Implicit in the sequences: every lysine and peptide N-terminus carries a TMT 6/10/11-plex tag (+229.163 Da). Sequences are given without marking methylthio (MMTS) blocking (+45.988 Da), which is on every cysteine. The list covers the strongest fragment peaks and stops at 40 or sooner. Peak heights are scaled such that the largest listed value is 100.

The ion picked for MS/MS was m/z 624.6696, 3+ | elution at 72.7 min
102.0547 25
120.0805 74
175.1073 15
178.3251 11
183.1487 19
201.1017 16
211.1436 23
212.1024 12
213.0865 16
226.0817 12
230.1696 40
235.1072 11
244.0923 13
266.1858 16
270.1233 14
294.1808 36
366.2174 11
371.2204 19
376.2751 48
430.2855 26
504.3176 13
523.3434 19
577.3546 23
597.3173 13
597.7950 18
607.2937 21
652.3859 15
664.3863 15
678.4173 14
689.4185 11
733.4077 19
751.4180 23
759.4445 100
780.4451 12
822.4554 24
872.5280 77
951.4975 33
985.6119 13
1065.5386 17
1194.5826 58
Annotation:
102.0547  imm E
120.0805  imm F
175.1073  y_2
230.1696  cleaved tag
294.1808  int PPV
430.2855  b_2
504.3176  int PPVPL
577.3546  b_3
664.3863  b_4
678.4173  y_7
733.4077  b_5-H2O
751.4180  b_5
822.4554  b_6
951.4975  b_7
1065.5386  b_8
1194.5826  b_9
Leading candidate: SLFSSAENEPPVPLVG, 99%
Chemical formula: C82[13C]4H135N18[15N]O27 | Theoretical neutral mass: 1870.9879 Da | Error: -0.5 ppm | Bonds covered: 9 of 15 | Protein's organism: Mus musculus | Residues whose order the peaks leave open: S1-L2, P10-L14, V15-G16

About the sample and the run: Origin (species): Mus musculus. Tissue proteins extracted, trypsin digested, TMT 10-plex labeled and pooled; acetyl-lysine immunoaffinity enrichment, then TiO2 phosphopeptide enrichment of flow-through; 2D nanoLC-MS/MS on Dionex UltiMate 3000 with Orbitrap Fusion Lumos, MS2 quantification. Recorded for this sample: strain: C57BL/6J; material: quadriceps muscle; extract: TiO2 phosphopeptide enrichment (acetyl-lysine flow-through); sex: female; mixed groups: young, aged, aged + Corylin, pooled reference. The enzyme used for digestion was trypsin. The instrument was Orbitrap Fusion Lumos.